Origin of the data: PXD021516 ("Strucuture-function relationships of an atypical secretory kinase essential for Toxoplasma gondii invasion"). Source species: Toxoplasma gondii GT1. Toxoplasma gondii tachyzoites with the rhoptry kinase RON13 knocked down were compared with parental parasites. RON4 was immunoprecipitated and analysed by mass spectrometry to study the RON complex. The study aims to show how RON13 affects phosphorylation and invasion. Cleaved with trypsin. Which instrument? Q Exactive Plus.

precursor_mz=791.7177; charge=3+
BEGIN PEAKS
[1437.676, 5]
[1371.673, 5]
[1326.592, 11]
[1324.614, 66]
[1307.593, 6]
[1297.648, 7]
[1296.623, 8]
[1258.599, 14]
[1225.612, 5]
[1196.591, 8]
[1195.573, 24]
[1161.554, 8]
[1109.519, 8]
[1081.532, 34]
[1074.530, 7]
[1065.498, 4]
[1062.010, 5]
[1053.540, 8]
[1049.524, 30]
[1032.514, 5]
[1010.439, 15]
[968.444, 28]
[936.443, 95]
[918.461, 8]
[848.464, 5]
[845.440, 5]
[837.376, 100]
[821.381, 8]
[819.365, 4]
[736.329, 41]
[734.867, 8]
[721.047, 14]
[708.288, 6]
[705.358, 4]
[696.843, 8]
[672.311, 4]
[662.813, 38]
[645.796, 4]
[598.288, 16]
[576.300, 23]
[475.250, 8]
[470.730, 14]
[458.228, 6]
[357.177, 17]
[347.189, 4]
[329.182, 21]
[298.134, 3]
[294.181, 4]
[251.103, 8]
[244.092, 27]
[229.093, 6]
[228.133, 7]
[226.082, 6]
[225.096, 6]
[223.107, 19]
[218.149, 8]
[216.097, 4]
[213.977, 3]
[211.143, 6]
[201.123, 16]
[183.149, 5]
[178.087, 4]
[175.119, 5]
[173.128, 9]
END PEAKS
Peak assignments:
218.15  y2 +AK
347.19  y3 +E
475.25  y4 +Q
576.30  y5 +T
736.33  y6 +C[+57.0215]
837.38  y7 +T
936.44  y8 +V
1049.52  y9 +I
1062.01  y18^2+
251.10  b2 +YS
708.29  b6
821.38  b7 +L
968.44  b8 +F
1081.53  b9 +L
1195.57  b10 +N
598.29  b10^2+
1324.61  b11 +E
662.81  b11^2+
201.12  y2-NH3
329.18  y3-H2O
458.23  y4-NH3
819.37  y7-H2O
1032.51  y9-NH3
1161.55  y10-NH3
1307.59  b11-NH3
223.11  a2
1053.54  a9
1296.62  a11
216.10  int(NE-CO)
226.08  int(NE-H2O)
228.13  int(LN)
244.09  int(NE)
357.18  int(LNE)
Leading candidate: YSDADRLFLNEIVTC[+57.0215]TQEAK
Estimated probability: 99%
Mods: carbamidomethylation on C15 | Precursor mass error: -0.2 ppm | Cleavages seen: 14 of 19 | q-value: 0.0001 | Observed mass: 2372.131 Da | Residues whose order the peaks leave open: Y1-S2, D3-R6, A19-K20